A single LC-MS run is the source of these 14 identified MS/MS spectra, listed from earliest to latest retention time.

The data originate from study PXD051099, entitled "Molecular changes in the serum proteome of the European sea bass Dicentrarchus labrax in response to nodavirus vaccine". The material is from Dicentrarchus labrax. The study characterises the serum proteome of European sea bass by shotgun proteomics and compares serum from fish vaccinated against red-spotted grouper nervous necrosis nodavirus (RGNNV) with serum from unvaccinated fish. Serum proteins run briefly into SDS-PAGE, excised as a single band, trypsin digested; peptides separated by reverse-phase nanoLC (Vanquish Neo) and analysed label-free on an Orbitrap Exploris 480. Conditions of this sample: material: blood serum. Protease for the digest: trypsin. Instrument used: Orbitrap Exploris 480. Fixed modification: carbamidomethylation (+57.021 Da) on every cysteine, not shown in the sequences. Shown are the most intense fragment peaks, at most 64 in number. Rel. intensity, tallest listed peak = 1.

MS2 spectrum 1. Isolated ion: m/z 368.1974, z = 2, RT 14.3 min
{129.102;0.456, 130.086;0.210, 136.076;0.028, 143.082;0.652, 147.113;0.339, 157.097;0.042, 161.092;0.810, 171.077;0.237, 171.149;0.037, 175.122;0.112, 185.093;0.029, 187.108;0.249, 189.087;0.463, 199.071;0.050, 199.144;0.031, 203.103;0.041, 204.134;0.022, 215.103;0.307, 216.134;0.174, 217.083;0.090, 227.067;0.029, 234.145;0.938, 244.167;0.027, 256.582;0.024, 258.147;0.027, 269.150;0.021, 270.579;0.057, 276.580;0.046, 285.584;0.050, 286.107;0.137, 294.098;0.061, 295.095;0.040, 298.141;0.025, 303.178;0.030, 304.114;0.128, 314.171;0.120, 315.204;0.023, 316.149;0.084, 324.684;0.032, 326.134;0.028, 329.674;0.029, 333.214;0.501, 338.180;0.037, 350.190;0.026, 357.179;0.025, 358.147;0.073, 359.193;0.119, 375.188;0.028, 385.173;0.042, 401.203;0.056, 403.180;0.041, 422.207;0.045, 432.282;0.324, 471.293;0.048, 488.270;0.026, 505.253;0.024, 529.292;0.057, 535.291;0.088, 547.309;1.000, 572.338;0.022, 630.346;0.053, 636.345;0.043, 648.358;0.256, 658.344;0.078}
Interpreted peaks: 147.113 y1 +K, 234.145 y2 +S, 333.214 y3 +V, 432.282 y4 +V, 547.309 y5 +D, 648.358 y6 +T, 324.684 y6++, 189.087 b2 +ST, 304.114 b3 +D, 403.180 b4 +V, 129.102 y1-H2O, 130.086 y1-NH3, 216.134 y2-H2O, 315.204 y3-H2O, 630.346 y6-H2O, 171.077 b2-H2O, 286.107 b3-H2O, 385.173 b4-H2O, 161.092 a2, 375.188 a4, 359.193 p-H2O++, 171.149 internal-VV-CO, 187.108 internal-VS, 199.071 internal-TD-H2O, 199.144 internal-VV, 215.103 internal-DV, 217.083 internal-TD, 298.141 internal-TDV-H2O, 314.171 internal-DVV, 316.149 internal-TDV, 401.203 internal-DVVS
Rank 1: STDVVSK
Match probability: 99%
Modified residues: none | Molecular formula: C30H54N8O13 | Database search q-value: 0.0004 | Organism: Dicentrarchus labrax | Precursor neutral mass: 734.380 Da

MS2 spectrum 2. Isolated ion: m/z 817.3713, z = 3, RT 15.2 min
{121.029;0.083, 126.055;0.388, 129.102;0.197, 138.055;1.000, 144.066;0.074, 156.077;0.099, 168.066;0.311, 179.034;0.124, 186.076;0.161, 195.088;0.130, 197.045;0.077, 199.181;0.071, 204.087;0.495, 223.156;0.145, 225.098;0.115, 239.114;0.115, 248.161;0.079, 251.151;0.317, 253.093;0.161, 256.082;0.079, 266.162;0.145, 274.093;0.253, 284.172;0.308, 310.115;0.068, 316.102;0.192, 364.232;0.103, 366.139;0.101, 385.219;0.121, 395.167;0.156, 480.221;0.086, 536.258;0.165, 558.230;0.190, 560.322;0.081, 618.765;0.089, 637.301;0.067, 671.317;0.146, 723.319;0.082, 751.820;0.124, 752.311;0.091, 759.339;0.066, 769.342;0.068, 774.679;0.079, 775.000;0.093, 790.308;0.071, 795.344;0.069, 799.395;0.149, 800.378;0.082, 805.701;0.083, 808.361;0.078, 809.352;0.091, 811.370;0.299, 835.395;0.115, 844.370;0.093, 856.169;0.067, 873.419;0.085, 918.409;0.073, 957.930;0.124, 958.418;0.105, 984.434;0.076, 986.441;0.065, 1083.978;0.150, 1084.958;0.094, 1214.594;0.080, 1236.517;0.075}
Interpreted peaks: 284.172 y2 +HK, 536.258 y4 +HD, 1214.594 y10, 195.088 b2 +HG, 310.115 b3 +D, 480.221 b5 +AV, 984.434 b9, 1236.517 b11 +HD, 618.765 b11++, 751.820 b13++ +HE, 808.361 b14++ +I, 957.930 b17++ +ALD, 1083.978 b19++ +HD, 129.102 y1-H2O, 266.162 y2-H2O, 811.370 p-H2O+++
Rank 1: HGDAVHTHEHDHEIALDHDHK
Match probability: 90%
Modified residues: none | Molecular formula: C103H148N36O35 | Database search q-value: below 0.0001 | Organism: Dicentrarchus labrax | Precursor neutral mass: 2449.092 Da

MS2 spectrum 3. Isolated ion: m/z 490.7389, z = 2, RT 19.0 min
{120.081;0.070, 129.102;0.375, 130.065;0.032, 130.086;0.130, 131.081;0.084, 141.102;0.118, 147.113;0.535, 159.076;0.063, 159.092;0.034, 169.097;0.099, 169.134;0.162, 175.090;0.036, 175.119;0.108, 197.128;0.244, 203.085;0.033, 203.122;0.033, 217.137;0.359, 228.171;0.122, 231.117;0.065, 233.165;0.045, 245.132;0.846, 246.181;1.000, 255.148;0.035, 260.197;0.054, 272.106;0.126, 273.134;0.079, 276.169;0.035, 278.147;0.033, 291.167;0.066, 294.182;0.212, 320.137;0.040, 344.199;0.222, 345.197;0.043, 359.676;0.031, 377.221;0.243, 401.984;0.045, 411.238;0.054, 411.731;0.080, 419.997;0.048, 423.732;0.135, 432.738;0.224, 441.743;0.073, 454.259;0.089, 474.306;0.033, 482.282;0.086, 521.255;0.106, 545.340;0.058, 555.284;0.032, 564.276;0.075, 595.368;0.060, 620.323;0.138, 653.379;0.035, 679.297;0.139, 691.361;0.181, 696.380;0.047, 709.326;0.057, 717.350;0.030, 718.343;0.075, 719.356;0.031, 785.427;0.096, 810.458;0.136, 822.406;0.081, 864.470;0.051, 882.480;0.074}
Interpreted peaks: 147.113 y1 +K, 291.167 y3 +SG, 521.255 y5 +TE, 620.323 y6 +V, 691.361 y7 +A, 822.406 y8 +M, 159.076 b2 +GT, 129.102 y1-H2O, 130.086 y1-NH3, 272.106 b3-H2O, 131.081 a2
Rank 1: GTMAVTESGK
Match probability: 99%
Modified residues: none | Molecular formula: C39H69N11O16S | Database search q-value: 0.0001 | Organism: Dicentrarchus labrax | Precursor neutral mass: 979.463 Da

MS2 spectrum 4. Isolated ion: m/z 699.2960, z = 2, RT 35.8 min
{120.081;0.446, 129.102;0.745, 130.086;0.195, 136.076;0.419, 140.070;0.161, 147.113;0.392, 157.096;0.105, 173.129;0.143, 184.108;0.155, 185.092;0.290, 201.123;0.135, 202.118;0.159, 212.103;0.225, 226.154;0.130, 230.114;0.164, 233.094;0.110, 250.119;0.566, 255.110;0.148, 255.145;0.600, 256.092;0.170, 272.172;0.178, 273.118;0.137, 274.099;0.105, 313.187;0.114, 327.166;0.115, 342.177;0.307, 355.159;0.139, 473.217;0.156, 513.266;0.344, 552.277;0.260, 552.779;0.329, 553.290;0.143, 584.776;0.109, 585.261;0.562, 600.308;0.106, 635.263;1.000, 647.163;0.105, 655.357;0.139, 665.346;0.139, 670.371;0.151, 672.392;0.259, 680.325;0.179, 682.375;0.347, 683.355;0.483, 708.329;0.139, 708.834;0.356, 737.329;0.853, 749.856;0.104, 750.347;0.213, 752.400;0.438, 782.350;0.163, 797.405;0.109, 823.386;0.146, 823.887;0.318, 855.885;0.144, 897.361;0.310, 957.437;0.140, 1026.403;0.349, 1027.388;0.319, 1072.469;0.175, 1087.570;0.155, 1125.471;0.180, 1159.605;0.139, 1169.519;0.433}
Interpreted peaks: 147.113 y1 +K, 737.329 y6, 897.361 y7 +C, 1026.403 y8 +E, 1125.471 y9 +V, 273.118 b3 +GNT, 129.102 y1-H2O, 130.086 y1-NH3, 255.110 b3-H2O, 256.092 b3-NH3, 355.159 b4-NH3, 120.081 imm(F)
Rank 1: GNTVECPGCFEK
Match probability: 90%
Modified residues: only the fixed ones | Molecular formula: C57H88N16O21S2 | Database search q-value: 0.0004 | Organism: Dicentrarchus labrax | Precursor neutral mass: 1396.577 Da

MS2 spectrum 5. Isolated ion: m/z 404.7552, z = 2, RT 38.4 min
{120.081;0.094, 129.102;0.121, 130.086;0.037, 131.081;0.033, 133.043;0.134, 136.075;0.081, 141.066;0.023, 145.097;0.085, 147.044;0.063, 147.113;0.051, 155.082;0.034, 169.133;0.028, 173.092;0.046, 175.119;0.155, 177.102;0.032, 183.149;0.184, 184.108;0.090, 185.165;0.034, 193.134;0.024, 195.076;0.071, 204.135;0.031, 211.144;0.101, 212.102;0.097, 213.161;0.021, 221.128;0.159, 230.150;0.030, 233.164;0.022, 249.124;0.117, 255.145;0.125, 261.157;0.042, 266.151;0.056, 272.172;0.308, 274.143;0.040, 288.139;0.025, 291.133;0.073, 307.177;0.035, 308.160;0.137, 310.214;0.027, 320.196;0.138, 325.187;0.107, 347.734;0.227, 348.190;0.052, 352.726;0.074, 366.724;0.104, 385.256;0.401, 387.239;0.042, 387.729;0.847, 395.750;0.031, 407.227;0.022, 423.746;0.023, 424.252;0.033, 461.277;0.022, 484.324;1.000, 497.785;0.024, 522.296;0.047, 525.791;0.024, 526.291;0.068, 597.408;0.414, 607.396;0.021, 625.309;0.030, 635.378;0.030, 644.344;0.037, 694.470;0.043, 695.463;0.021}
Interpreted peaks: 175.119 y1 +R, 272.172 y2 +P, 385.256 y3 +I, 484.324 y4 +V, 597.408 y5 +L, 347.734 y6++ +P, 212.102 b2 +NP, 325.187 b3 +L, 424.252 b4 +V, 255.145 y2-NH3, 195.076 b2-NH3, 307.177 b3-H2O, 308.160 b3-NH3, 407.227 b4-NH3, 184.108 a2, 395.750 p-H2O++, 183.149 internal-PL-CO, 185.165 internal-LV-CO, 211.144 internal-PL, 213.161 internal-LV, 310.214 internal-PLV
Rank 1: NPLVIPR
Match probability: 99%
Modified residues: none | Molecular formula: C37H65N11O9 | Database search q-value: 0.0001 | Organism: Dicentrarchus labrax | Precursor neutral mass: 807.496 Da

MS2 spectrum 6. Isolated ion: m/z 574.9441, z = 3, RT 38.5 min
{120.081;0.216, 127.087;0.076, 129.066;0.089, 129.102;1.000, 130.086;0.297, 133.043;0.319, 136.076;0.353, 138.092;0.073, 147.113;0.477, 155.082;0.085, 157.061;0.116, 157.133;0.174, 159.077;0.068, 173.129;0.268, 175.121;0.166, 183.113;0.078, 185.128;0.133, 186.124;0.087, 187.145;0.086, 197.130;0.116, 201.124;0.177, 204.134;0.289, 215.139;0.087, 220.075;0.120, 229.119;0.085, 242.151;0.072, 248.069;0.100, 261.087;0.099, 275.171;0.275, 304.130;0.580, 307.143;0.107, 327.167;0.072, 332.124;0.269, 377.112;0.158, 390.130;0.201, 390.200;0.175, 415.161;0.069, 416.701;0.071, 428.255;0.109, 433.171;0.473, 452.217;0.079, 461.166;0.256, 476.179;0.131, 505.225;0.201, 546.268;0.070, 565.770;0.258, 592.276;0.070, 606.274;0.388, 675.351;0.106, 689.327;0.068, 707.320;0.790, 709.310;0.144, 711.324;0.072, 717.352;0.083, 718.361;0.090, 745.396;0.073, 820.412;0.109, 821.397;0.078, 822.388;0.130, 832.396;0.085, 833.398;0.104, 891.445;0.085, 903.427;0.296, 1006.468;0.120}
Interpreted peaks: 147.113 y1 +K, 204.134 y2 +G, 275.171 y3 +A, 138.092 y3++, 390.200 y4 +D, 505.225 y5 +D, 606.274 y6 +T, 707.320 y7 +T, 820.412 y8 +I, 891.445 y9 +A, 1006.468 y10 +D, 248.069 b2 +CS, 377.112 b3 +E, 476.179 b4 +V, 717.352 b6 +KI, 832.396 b7 +D, 416.701 b7++, 903.427 b8 +A, 452.217 b8++, 129.102 y1-H2O, 130.086 y1-NH3, 186.124 y2-H2O, 133.043 a1, 220.075 a2, 129.066 internal-AG, 157.133 internal-AI-CO, 185.128 internal-AI, 187.145 internal-IT-CO, 197.130 internal-IT-H2O, 201.124 internal-EV-CO, 215.139 internal-IT, 229.119 internal-EV
Rank 1: CSEVKIDAITTDDAGK
Match probability: 99%
Modified residues: only the fixed ones | Molecular formula: C70H119N19O29S | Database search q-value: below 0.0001 | Precursor neutral mass: 1721.810 Da

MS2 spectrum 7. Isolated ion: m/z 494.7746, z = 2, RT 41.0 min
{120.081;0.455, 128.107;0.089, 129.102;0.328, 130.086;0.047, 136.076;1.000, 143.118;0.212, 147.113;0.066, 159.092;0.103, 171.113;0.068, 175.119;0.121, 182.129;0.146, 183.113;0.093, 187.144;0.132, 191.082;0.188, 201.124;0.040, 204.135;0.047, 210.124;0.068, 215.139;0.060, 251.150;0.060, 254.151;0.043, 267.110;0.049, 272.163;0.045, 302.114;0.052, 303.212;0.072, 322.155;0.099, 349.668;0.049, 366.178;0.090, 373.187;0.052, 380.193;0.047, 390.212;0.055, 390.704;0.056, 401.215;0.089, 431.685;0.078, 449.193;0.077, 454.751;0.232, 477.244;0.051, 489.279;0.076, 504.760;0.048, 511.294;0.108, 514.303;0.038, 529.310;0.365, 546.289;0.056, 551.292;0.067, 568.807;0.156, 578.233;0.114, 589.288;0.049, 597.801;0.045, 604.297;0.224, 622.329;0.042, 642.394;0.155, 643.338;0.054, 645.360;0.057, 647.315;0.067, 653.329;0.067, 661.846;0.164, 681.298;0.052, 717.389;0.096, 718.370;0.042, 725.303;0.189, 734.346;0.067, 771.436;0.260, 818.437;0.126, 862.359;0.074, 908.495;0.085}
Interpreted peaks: 175.119 y1 +R, 390.212 y3 +TN, 489.279 y4 +V, 717.389 y6 +ID, 818.437 y7 +T, 171.113 b2 +GI, 272.163 b3 +T, 373.187 y3-NH3, 254.151 b3-H2O, 143.118 a2
Rank 1: GITIDVTNR
Match probability: 99%
Modified residues: none | Molecular formula: C41H73N13O15 | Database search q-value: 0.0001 | Organism: Dicentrarchus labrax | Precursor neutral mass: 987.535 Da

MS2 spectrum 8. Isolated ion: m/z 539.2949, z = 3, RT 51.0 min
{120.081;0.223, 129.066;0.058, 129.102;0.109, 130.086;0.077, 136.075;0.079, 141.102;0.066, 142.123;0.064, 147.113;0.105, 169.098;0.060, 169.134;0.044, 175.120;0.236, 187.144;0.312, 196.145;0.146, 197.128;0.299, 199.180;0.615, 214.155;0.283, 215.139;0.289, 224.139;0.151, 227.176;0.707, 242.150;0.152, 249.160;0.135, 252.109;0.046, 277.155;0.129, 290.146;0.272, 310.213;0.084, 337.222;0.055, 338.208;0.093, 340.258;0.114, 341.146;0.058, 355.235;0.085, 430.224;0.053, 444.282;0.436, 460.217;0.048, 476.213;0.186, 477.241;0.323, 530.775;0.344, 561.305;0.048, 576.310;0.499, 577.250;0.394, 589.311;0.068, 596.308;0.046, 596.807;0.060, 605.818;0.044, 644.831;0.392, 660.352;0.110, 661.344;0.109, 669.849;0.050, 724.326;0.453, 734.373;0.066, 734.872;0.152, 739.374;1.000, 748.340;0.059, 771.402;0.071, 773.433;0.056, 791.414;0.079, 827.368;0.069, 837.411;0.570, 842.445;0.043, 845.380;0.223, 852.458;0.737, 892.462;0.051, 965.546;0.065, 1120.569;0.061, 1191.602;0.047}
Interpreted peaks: 147.113 y1 +K, 444.282 y4 +PSI, 1120.569 y10, 1191.602 y11 +A, 596.308 y11++, 644.831 y12++ +P, 430.224 y12+++, 215.139 b2 +LT, 129.102 y1-H2O, 130.086 y1-NH3, 197.128 b2-H2O, 310.213 b3-H2O, 187.144 a2, 120.081 imm(F), 596.807 y11++ isotope
Rank 1: LTIPAGDFNKDPSIK
Match probability: 90%
Modified residues: none | Molecular formula: C73H118N18O23 | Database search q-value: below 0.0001 | Organism: Dicentrarchus labrax | Precursor neutral mass: 1614.863 Da
Apparently also in the isolation window: LLIYVTSNR (2+), giving 175.120 y1, 227.176 b2, 340.258 b3, 477.241 y4, 576.310 y5, 739.374 y6, 852.458 y7, 965.546 y8

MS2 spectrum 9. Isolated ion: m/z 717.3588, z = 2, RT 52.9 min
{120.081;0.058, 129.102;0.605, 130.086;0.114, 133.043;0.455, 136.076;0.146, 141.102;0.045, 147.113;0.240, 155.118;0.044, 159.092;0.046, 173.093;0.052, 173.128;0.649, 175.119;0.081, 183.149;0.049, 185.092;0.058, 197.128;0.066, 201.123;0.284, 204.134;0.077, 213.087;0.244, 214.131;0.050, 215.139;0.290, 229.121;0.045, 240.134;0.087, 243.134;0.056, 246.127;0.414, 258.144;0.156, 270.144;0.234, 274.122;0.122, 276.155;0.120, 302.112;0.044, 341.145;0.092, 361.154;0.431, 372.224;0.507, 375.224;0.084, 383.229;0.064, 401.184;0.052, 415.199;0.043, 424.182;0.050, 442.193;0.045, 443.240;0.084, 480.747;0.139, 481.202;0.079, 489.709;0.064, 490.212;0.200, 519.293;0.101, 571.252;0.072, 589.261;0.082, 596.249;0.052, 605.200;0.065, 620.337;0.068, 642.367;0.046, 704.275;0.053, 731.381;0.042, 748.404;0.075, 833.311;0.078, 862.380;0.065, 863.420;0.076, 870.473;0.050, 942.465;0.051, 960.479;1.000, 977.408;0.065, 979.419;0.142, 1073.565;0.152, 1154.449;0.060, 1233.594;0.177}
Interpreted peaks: 147.113 y1 +K, 204.134 y2 +G, 372.224 y4 +PA, 519.293 y5 +F, 620.337 y6 +T, 748.404 y7 +Q, 863.420 y8 +D, 960.479 y9 +P, 480.747 y9++, 1073.565 y10 +L, 1233.594 y11 +C, 201.123 b2 +TV, 361.154 b3 +C, 129.102 y1-H2O, 130.086 y1-NH3, 258.144 y3-NH3, 942.465 y9-H2O, 173.128 a2, 185.092 internal-PD-CO, 213.087 internal-PD, 246.127 internal-CL-CO, 274.122 internal-CL, 341.145 internal-PDQ, 442.193 internal-PDQT, 589.261 internal-PDQTF, 120.081 imm(F), 133.043 imm(C(cam))
Rank 1: TVCLPDQTFPAGK
Match probability: 99%
Modified residues: only the fixed ones | Molecular formula: C63H100N16O20S | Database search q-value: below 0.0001 | Precursor neutral mass: 1432.703 Da

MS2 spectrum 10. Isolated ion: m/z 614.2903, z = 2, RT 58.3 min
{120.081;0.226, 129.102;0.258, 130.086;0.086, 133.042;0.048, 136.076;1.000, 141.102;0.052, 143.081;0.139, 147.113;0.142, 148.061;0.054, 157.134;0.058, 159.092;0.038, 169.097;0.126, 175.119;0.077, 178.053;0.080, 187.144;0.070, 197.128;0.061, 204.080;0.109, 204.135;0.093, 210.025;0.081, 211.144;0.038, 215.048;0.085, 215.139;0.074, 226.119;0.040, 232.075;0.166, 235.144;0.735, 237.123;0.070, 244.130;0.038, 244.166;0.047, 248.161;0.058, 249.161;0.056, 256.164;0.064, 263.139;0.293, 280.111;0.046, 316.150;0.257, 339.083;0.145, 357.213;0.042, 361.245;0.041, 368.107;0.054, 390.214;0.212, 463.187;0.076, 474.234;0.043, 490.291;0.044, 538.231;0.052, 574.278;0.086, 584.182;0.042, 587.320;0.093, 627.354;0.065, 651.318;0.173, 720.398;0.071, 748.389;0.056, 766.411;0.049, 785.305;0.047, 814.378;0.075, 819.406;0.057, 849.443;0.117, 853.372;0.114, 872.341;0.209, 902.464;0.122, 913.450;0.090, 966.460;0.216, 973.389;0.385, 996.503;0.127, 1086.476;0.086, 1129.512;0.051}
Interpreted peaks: 147.113 y1 +K, 248.161 y2 +T, 361.245 y3 +I, 490.291 y4 +E, 720.398 y6 +MV, 849.443 y7 +E, 996.503 y8 +F, 232.075 b2 +AC, 129.102 y1-H2O, 130.086 y1-NH3, 204.080 a2, 120.081 imm(F), 133.042 imm(C(cam))
Rank 1: ACFEMVEITK
Match probability: 99%
Modified residues: only the fixed ones | Molecular formula: C53H86N12O17S2 | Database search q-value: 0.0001 | Precursor neutral mass: 1226.566 Da
Apparently also in the isolation window: VYLDKFM[+15.9949]PAE (2+), giving 148.061 y1, 263.139 b2, 316.150 y3, 463.187 y4, 766.411 b6, 853.372 y7, 913.450 b7, 966.460 y8

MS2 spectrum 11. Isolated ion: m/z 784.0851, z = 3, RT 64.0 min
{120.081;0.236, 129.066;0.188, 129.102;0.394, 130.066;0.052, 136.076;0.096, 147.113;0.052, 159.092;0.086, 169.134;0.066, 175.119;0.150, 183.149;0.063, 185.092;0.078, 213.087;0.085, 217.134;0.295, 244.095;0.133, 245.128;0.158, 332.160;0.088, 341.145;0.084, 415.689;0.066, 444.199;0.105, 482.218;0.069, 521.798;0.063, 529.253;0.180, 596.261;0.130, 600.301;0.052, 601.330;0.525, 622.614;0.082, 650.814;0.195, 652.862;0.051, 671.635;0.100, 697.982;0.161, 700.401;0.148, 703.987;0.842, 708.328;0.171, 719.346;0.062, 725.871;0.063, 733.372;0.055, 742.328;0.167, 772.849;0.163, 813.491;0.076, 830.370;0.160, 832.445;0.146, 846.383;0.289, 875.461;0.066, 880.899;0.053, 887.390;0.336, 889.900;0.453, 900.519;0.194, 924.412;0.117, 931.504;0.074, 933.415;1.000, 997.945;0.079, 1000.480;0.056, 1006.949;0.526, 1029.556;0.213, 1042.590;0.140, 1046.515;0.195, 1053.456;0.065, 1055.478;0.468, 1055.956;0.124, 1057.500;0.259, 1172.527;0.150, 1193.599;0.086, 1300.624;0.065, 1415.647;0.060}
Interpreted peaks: 175.119 y1 +R, 601.330 y5, 700.401 y6 +V, 813.491 y7 +L, 900.519 y8 +S, 1029.556 y9 +E, 652.862 y11++ +FK, 719.346 b6, 832.445 b7 +L, 931.504 b8 +V, 1046.515 b9 +D, 1193.599 b10 +F, 725.871 b12++ +KE, 875.461 b15++ +SLV, 120.081 imm(F)
Rank 1: [-17.0265]-QKVDQHLVDFKESLVPVTER
Match probability: 99%
Modified residues: cyclisation to pyroglutamate on the N-terminus | Molecular formula: C105H168N28O33 | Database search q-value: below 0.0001 | Organism: Dicentrarchus labrax | Precursor neutral mass: 2349.233 Da
Apparently also in the isolation window: GADPFSSFEDKDGLGPHNFCR (3+), giving 129.066 b2, 244.095 b3, 341.145 b4, 482.218 y3, 596.261 y4, 830.370 y6, 887.390 y7, 1000.480 y8, 1057.500 y9, 1172.527 y10, 1300.624 y11, 1415.647 y12

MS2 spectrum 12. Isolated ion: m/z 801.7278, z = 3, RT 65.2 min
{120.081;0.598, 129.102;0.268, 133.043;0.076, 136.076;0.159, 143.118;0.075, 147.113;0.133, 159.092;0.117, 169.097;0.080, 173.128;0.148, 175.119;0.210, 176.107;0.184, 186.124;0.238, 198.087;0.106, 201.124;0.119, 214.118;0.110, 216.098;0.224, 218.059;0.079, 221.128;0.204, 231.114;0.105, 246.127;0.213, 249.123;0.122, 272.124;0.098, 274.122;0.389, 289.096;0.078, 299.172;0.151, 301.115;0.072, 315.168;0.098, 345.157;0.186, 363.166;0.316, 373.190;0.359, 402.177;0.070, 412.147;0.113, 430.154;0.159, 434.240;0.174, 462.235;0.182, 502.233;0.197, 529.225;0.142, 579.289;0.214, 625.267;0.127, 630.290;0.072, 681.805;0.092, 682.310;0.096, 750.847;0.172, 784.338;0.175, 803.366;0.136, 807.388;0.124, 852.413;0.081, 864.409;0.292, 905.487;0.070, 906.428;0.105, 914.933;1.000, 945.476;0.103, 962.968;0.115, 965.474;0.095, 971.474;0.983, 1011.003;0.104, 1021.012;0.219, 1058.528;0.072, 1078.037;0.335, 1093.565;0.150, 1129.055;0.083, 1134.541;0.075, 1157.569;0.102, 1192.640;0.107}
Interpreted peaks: 175.119 y1 +R, 1157.569 y9, 579.289 y9++, 750.847 y12++ +NND, 807.388 y13++ +I, 864.409 y14++ +N, 914.933 y15++ +T, 971.474 y16++ +I, 1021.012 y17++ +V, 1078.037 y18++ +N, 249.123 b2 +FT, 363.166 b3 +N, 462.235 b4 +V, 906.428 y15-NH3++, 962.968 y16-NH3++, 231.114 b2-H2O, 345.157 b3-H2O, 221.128 a2, 434.240 a4, 186.124 internal-NV-CO, 198.087 internal-TN-H2O, 214.118 internal-NV, 216.098 internal-TN, 315.168 internal-TNV, 120.081 imm(F), 136.076 imm(Y)
Rank 1: FTNVITNINNDYQTETGRFR
Match probability: 90%
Modified residues: none | Molecular formula: C104H159N31O35 | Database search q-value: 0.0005 | Precursor neutral mass: 2402.162 Da

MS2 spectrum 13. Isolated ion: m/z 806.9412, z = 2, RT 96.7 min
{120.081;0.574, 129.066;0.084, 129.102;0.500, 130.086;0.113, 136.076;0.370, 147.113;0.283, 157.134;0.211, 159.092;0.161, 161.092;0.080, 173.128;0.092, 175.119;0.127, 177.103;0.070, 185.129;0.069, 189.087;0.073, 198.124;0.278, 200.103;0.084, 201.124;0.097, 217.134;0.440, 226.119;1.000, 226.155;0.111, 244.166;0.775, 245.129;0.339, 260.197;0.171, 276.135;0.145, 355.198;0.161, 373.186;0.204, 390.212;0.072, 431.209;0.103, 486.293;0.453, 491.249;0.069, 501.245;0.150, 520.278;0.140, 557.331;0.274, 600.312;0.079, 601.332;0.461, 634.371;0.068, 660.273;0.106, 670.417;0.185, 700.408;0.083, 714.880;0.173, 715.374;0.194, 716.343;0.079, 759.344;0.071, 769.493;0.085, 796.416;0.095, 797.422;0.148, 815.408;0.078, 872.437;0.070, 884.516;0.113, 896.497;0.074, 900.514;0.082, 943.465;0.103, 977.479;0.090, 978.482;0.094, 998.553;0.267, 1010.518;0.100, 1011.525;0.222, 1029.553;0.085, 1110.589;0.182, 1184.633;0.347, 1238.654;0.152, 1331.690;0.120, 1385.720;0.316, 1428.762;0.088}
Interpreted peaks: 147.113 y1 +K, 260.197 y2 +I, 486.293 y4 +PE, 557.331 y5 +A, 670.417 y6 +I, 884.516 y8 +DV, 998.553 y9 +N, 1184.633 y10 +W, 1331.690 y11 +F, 1428.762 y12 +P, 714.880 y12++, 185.129 b2 +AL, 943.465 b8, 129.102 y1-H2O, 130.086 y1-NH3, 157.134 a2, 431.209 internal-PFW, 759.344 internal-PFWNDV, 120.081 imm(F), 159.092 imm(W)
Rank 1: ALPFWNDVIAPEIK
Match probability: 99%
Modified residues: none | Molecular formula: C78H117N17O20 | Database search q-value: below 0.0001 | Organism: Dicentrarchus labrax | Precursor neutral mass: 1611.868 Da

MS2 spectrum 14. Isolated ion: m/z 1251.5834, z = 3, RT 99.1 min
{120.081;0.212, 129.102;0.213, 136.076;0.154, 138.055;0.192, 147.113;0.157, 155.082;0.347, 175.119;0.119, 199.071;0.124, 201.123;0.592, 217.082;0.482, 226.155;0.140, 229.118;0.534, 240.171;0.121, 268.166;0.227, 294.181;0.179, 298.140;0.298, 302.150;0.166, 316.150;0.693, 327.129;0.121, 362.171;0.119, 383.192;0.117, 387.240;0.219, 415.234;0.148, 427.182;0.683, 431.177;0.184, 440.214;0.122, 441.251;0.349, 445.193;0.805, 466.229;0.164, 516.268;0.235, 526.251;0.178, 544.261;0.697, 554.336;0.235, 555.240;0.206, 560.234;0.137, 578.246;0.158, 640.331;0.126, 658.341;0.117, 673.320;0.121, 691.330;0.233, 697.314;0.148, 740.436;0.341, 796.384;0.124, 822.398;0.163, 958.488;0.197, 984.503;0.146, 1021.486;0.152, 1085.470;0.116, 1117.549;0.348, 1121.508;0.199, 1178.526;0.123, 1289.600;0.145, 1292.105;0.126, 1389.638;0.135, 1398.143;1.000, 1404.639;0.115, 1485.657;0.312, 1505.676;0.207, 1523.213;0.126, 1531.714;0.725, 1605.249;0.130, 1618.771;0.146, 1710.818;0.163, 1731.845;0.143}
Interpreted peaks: 147.113 y1 +K, 294.181 y2 +F, 441.251 y3 +F, 554.336 y4 +I, 740.436 y6 +SV, 984.503 y8 +ED, 1485.657 y12, 1710.818 y14 +PK, 1178.526 y20++, 1398.143 y24++, 1531.714 y27++ +PGI, 1605.249 y28++ +F, 229.118 b2 +DI, 316.150 b3 +S, 445.193 b4 +E, 544.261 b5 +V, 691.330 b6 +F, 958.488 b9 +PGI, 129.102 y1-H2O, 298.140 b3-H2O, 427.182 b4-H2O, 526.251 b5-H2O, 673.320 b6-H2O, 201.123 a2, 516.268 a5, 155.082 internal-PG, 199.071 internal-SE-H2O, 217.082 internal-SE, 226.155 internal-PK, 268.166 internal-PGI, 302.150 internal-FPG, 327.129 internal-PDN, 383.192 internal-GIPD, 415.234 internal-FPGI, 431.177 internal-EDSV, 440.214 internal-IPDN, 555.240 internal-PDNLD, 120.081 imm(F)
Rank 1: DISEVFPGIPDNLDAAVECPKPECDEDSVIFFK
Match probability: 99%
Modified residues: only the fixed ones | Molecular formula: C166H250N38O57S2 | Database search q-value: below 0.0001 | Precursor neutral mass: 3751.728 Da
Apparently also in the isolation window: EGSASILILLTDGDPTTGETNLER (2+), giving 175.119 y1, 658.341 b7, 1117.549 y10, 1289.600 y12, 1505.676 y14, 1731.845 y16